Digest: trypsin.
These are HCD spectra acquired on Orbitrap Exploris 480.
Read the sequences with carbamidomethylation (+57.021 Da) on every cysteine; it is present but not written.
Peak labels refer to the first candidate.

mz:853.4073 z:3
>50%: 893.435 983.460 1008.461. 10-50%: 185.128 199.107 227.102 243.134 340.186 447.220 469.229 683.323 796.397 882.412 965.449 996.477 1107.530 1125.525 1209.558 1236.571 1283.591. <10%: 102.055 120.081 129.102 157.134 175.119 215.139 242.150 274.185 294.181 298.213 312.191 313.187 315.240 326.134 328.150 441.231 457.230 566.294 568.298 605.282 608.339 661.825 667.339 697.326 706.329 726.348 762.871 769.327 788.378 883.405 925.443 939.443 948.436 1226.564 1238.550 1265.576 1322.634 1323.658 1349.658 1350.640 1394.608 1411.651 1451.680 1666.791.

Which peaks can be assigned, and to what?
175.119: y1, 274.185: y2, 566.294: y4, 667.339: y5, 893.435: y7, 447.220: y7^2+, 1008.461: y8, 1107.530: y9, 1236.571: y10, 1349.658: y11, 788.378: y13^2+, 769.327: b7, 882.412: b8, 983.460: b9, 1209.558: b11, 605.282: b11^2+, 1322.634: b12, 661.825: b12^2+, 1451.680: b13, 726.348: b13^2+, 965.449: b9-H2O, 199.107: internal TP, 215.139: internal LT, 227.102: internal PE, 243.134: internal EI, 294.181: internal LTP-H2O, 312.191: internal LTP, 328.150: internal TPE, 340.186: internal PEI, 441.231: internal LTPE, 457.230: internal IEVD, 469.229: internal PEIE, 568.298: internal PEIEV, 683.323: internal PEIEVD, 102.055: imm. E

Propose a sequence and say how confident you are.
1) ASMIHNDLTPEIEVDPETYEVR [high]

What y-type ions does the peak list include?
y1, y2, y4, y5, y7, y8, y9, y10, y11 and y13.

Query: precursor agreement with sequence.
The error is -0.2 ppm relative to the theoretical m/z of 853.4075.

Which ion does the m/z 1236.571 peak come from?
The identity of the m/z 1236.571 peak is y10: the last 10 residues (EVDPETYEVR), charge 1+.

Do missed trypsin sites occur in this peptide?
Zero.